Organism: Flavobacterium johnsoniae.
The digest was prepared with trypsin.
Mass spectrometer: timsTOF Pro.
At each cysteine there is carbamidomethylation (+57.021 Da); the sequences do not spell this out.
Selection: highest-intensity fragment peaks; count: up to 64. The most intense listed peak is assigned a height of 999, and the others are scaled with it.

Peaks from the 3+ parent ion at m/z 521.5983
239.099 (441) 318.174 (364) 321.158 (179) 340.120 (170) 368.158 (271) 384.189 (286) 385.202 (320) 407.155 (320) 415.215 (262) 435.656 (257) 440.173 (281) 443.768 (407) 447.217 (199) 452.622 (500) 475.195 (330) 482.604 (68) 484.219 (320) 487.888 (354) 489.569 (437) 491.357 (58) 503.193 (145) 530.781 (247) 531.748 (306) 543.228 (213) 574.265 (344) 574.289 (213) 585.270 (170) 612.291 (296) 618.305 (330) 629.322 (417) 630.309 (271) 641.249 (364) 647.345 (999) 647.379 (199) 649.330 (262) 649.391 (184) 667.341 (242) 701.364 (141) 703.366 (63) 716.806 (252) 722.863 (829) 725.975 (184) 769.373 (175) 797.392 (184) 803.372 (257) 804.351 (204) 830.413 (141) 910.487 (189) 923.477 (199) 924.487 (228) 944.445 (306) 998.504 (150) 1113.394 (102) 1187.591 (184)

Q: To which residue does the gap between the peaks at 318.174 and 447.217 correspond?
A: Gap: 129.043 | Match: glutamate (E) | Residue mass: 129.043

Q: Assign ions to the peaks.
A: 318.174 = y3; 447.217 = y4; 647.345 = y6; 923.477 = y8; 530.781 = y9^2; 574.289 = y10^2; 667.341 = y12^2; 803.372 = b7; 629.322 = y6-H2O; 630.309 = y6-NH3; 722.863 = y13-NH3^2; 475.195 = int SSHY; 924.487 = y8 iso1

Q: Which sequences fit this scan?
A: TQVSSHYIISENGK (confident, 99%)

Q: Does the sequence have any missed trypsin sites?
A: There are none.